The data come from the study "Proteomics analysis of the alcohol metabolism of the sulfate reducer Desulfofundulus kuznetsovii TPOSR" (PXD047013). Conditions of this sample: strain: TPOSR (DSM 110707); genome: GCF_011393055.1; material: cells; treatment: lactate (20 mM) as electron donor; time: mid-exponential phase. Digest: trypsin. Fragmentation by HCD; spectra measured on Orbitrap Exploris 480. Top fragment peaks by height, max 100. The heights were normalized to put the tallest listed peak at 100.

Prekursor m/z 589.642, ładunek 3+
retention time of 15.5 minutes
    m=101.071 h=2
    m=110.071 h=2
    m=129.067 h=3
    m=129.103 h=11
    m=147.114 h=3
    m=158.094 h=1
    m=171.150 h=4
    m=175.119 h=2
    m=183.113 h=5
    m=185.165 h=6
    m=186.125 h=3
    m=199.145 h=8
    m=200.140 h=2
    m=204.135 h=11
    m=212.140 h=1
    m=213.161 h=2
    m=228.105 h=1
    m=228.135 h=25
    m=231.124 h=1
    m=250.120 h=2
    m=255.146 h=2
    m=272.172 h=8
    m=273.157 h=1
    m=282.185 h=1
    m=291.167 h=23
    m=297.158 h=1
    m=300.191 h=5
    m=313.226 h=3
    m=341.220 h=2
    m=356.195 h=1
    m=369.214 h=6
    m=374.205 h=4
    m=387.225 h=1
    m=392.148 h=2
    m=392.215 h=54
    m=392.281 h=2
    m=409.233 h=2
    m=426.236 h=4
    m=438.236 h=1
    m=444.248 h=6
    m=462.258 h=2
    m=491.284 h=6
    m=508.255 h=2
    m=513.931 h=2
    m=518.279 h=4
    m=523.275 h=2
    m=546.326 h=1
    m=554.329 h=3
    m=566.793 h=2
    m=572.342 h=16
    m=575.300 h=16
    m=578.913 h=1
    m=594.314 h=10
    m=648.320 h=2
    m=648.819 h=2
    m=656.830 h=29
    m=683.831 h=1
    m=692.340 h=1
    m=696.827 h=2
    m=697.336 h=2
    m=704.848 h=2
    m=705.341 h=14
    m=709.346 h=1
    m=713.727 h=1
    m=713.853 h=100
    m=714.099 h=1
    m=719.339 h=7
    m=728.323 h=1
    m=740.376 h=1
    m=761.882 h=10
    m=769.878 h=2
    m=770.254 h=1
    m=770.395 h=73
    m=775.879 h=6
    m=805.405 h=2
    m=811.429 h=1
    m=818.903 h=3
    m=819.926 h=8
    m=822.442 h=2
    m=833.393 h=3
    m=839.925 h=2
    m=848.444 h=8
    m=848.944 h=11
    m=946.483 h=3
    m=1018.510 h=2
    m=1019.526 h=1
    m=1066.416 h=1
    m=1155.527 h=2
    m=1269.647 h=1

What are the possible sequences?
AGVINYNGRLDANHPR, 99%

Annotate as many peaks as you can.
m/z 175.119: y1
m/z 272.172: y2
m/z 409.233: y3
m/z 523.275: y4
m/z 594.314: y5
m/z 709.346: y6
m/z 518.279: y9²⁺
m/z 575.300: y10²⁺
m/z 656.830: y11²⁺
m/z 713.853: y12²⁺
m/z 770.395: y13²⁺
m/z 513.931: y13³⁺
m/z 819.926: y14²⁺
m/z 848.444: y15²⁺
m/z 129.067: b2
m/z 228.135: b3
m/z 341.220: b4
m/z 158.094: y1-NH3
m/z 255.146: y2-NH3
m/z 805.405: y7-NH3
m/z 1018.510: y9-NH3
m/z 566.793: y10-NH3²⁺
m/z 648.320: y11-NH3²⁺
m/z 704.848: y12-H2O²⁺
m/z 705.341: y12-NH3²⁺
m/z 761.882: y13-NH3²⁺
m/z 839.925: y15-NH3²⁺
m/z 438.236: b5-NH3
m/z 101.071: a2
m/z 200.140: a3
m/z 313.226: a4
m/z 185.165: int. VI-CO
m/z 213.161: int. VI
m/z 110.071: imm H
m/z 648.819: y11-NH3²⁺ M+1
m/z 848.944: y15²⁺ M+1